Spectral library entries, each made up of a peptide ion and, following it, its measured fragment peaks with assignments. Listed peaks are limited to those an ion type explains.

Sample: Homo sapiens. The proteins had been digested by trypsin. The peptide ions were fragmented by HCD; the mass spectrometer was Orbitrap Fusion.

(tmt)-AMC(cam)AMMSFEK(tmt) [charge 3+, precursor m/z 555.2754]
102.055 3 immonium E
104.053 41 immonium M
120.081 26 immonium F
133.043 5 immonium C(cam)
207.113 15 internal-SF-CO
219.080 4 internal-MS
230.170 15 intact tag
235.107 4 internal-SF
301.207 4 b(1)
326.697 3 y(3)++
376.276 55 y(1)
432.248 9 b(2)
487.308 8 y(2)-H2O
505.319 67 y(2)
564.284 4 a(3)
592.279 26 b(3)
635.322 13 a(4)
652.388 37 y(3)
663.316 100 b(4)
721.411 4 y(4)-H2O
739.420 61 y(4)
766.361 11 a(5)
794.357 74 b(5)
852.449 4 y(5)-H2O
870.460 22 y(5)
925.399 10 b(6)
994.419 12 b(7)-H2O
1012.428 6 b(7)
Est. probability: 99%

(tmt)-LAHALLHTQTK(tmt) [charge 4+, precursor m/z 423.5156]
101.071 3 immonium Q
110.071 100 immonium H
157.133 3 internal-AL-CO
185.128 3 internal-AL
223.155 4 internal-LH-CO
230.113 3 internal-TQ
230.170 20 intact tag
239.114 4 internal-HT
251.150 8 internal-LH
276.179 31 b(3)++
294.189 3 y(3)-H2O++
311.697 26 b(4)++
315.259 5 a(1)
329.209 3 b(7)+++
343.254 19 b(1)
364.232 3 internal-LLH
368.239 19 b(5)++
376.275 39 y(1)
386.296 7 a(2)
413.242 13 y(5)-H2O++
414.291 66 b(2)
419.012 4 precursor-H2O++++
419.262 3 precursor-NH3++++
435.271 4 internal-HALL
469.783 3 y(6)-H2O++
477.323 41 y(2)
493.312 3 b(7)++
526.326 3 y(7)-H2O++
534.829 4 b(8)-H2O++
551.350 11 b(3)
561.846 5 y(8)-H2O++
562.345 5 y(8)-H2O++ isotope
570.851 4 y(8)++
587.371 3 y(3)-H2O
588.355 13 y(3)-NH3
605.382 17 y(3)
622.388 13 b(4)
688.423 3 y(4)-H2O
706.430 19 y(4)
735.472 13 b(5)
825.485 2 y(5)-H2O
843.487 3 y(5)
848.556 14 b(6)
Est. probability: 99%

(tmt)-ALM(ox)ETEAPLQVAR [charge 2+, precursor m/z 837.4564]
175.119 7 y(1)
230.170 8 intact tag
273.212 4 a(1)
301.207 8 b(1)
386.296 4 a(2)
414.291 6 b(2)
497.328 2 b(3)-CH4SO
626.371 2 b(4)-CH4SO
683.424 3 y(6)
727.419 1 b(5)-CH4SO
754.458 6 y(7)
805.460 100 precursor-CH4SO++
828.953 1 precursor-NH3++
856.461 5 b(6)-CH4SO
883.502 3 y(8)
920.456 2 b(6)
927.499 6 b(7)-CH4SO
984.548 5 y(9)
991.497 5 b(7)
1095.584 1 y(10)-H2O
1113.592 4 y(10)
1137.635 1 b(9)-CH4SO
1196.626 6 y(11)-CH4SO
1265.690 2 b(10)-CH4SO
1309.710 6 y(12)-CH4SO
Est. probability: 99%